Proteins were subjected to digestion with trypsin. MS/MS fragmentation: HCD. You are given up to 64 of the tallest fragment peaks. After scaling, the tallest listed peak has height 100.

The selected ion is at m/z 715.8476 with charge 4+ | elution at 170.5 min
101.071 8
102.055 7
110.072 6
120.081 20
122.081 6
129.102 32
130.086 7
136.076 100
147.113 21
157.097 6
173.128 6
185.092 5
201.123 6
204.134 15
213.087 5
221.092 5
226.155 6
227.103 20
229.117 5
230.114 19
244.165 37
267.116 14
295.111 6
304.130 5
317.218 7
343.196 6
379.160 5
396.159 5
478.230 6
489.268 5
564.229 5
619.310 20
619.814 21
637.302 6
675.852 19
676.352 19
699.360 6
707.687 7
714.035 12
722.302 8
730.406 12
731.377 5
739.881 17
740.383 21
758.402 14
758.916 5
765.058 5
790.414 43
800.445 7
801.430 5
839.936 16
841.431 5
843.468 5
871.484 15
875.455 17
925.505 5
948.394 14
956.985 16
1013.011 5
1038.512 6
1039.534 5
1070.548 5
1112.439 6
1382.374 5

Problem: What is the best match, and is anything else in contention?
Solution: ASYGVEDPEYAVTQLAQTTM(+15.99)RSELGK
Reliability: firm, 99%

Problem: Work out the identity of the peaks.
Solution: Q immonium at 101.07, E immonium at 102.06, y1-18 at 129.10, y1-17 at 130.09, Y immonium at 136.08, y1 at 147.11, GV internal at 157.10, VT-28 internal at 173.13, DP-28 internal at 185.09, VT internal at 201.12, y2 at 204.13, DP internal at 213.09, YG internal at 221.09, PE internal at 227.10, VE internal at 229.12, TQ internal at 230.11, b3-18 at 304.13, y3 at 317.22, TQL internal at 343.20, b4 at 379.16, b5 at 478.23, y11(2+) at 619.31, y11(2+) iso1 at 619.81, y12(2+) at 675.85, y12(2+) iso1 at 676.35, b7 at 722.30, y13-17(2+) at 731.38, y13(2+) at 739.88, y13(2+) iso1 at 740.38, y14(2+) at 790.41, y15(2+) at 839.94, y16(2+) at 875.46, b9 at 948.39, y17(2+) at 956.99, y18-17(2+) at 1013.01, y9 at 1038.51

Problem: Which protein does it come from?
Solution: Stomatin-like protein 2, mitochondrial (STOML2, Q9UJZ1), residues 115 to 140.

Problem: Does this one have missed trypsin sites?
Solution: Number missed: 1, directly after R21.

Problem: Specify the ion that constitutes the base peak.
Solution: m/z 136.076, ion Y immonium, the immonium ion of tyrosine.

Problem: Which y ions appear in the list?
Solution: y1, y2, y3, y9, y11, y12, y13, y14, y15, y16 and y17.